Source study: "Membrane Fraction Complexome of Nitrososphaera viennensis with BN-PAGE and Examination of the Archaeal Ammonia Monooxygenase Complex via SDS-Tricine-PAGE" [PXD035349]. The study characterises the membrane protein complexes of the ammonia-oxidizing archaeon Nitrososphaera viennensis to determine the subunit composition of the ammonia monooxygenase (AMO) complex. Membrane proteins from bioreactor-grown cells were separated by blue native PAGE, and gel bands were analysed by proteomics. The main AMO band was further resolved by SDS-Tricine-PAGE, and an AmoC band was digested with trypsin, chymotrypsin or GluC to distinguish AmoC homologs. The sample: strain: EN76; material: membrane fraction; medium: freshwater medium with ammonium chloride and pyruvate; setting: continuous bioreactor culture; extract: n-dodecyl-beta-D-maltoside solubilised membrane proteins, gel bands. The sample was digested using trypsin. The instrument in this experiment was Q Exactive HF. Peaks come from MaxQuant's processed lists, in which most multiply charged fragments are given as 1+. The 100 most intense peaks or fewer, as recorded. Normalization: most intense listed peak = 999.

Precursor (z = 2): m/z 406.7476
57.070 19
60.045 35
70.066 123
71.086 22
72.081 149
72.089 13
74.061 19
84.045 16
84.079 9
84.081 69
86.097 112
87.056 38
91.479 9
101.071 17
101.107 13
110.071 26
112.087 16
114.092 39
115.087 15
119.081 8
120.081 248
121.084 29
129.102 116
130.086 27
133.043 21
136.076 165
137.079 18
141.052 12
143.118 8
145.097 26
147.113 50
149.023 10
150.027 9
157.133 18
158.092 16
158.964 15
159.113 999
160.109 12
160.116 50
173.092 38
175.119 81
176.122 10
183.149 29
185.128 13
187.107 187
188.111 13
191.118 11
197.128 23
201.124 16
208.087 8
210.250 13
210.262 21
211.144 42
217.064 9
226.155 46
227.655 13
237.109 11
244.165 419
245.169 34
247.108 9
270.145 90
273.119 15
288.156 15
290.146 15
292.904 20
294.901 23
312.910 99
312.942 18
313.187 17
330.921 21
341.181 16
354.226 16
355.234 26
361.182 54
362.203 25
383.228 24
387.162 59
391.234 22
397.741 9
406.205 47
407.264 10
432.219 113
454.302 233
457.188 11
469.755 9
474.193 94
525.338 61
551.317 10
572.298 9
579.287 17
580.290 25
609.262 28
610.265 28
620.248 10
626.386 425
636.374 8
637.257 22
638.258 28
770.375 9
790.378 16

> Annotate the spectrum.
159.113: a_2; 626.386: y_6; 244.165: y_2; 454.302: y_4; 187.107: b_2; 72.081: V immonium; 70.066: P immonium; 129.102: y_1-H2O; 86.097: L/I immonium; 270.145: b_3-H2O; 84.081: K-NH3 immonium; 525.338: y_5; 147.113: y_1; 160.116: a_2 iso1; 226.155: y_2-H2O; 211.144: int PL; 173.092: int TA; 60.045: a_1; 245.169: y_2 iso1; 183.149: int PL-CO; 130.086: y_1-NH3; 145.097: int TA-CO; 383.228: int TAPL; 74.061: T immonium; 341.181: b_4-H2O; 201.124: int VT; 354.226: y_7-H2O^2; 288.156: b_3; 188.111: b_2 iso1; 101.107: K immonium; 227.655: y_4^2; 551.317: b_6-H2O; 397.741: prec-H2O^2

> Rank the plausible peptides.
SVTAPLPK (firm, 99%)

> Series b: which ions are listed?
b2 and b3.

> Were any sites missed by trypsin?
Missed sites: 0.

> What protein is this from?
Putative radical SAM domain protein (NVIE_007950, A0A060HI89), residues 518 to 525.